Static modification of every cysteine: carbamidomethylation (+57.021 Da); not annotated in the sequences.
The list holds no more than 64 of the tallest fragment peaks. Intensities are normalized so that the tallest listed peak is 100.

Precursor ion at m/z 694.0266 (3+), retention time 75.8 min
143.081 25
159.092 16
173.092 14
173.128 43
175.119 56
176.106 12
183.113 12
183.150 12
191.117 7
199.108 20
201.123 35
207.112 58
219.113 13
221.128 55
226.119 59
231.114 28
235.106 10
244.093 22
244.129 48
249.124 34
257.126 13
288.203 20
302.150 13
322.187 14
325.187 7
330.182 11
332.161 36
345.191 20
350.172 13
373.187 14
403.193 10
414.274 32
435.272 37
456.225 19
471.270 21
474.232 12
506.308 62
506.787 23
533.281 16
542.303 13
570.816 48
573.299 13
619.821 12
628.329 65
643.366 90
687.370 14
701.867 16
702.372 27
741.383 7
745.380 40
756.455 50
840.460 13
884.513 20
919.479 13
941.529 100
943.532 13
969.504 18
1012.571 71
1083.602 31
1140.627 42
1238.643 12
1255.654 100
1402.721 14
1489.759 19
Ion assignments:
b2: 143.08
internal AT: 173.09
internal TV-CO: 173.13
y1: 175.12
internal TV-H2O: 183.11
internal AF-CO: 191.12
internal TV: 201.12
internal SF-CO: 207.11
internal AF: 219.11
internal TF-CO: 221.13
b3-H2O: 226.12
internal TF-H2O: 231.11
internal SF: 235.11
internal N[+0.9840]GA: 244.09
b3: 244.13
internal TF: 249.12
internal AGQ: 257.13
y2: 288.20
y5^2: 322.19
internal TFT-H2O: 332.16
internal TFT: 350.17
b4-H2O: 373.19
y3: 435.27
y8^2: 471.27
b5-H2O: 474.23
y4: 506.31
y9^2: 506.79
y10^2: 542.30
y11^2: 570.82
b6-H2O: 573.30
y12-NH3^2: 619.82
y12^2: 628.33
y5: 643.37
y13^2: 701.87
y13^2 M+1: 702.37
y14^2: 745.38
y6: 756.46
y7: 884.51
y8: 941.53
y18^2: 969.50
y9: 1012.57
y10: 1083.60
y11: 1140.63
y12: 1255.65
y13: 1402.72
y14: 1489.76
Rank 1: AATFTVSFN[+0.9840]GAAGQLHAFIR, probability 0.99
Chemical formula: C95H142N26O27 | Calculated mass: 2079.0538 Da | Matched intensity: 86% | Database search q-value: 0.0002 | Species: Dreissena polymorpha | Residues whose order the peaks leave open: F4-V6

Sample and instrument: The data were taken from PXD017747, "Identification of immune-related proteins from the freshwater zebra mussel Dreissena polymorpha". The specimen is from Dreissena polymorpha. Proteins were subjected to digestion with trypsin. Spectra were acquired on Q Exactive HF.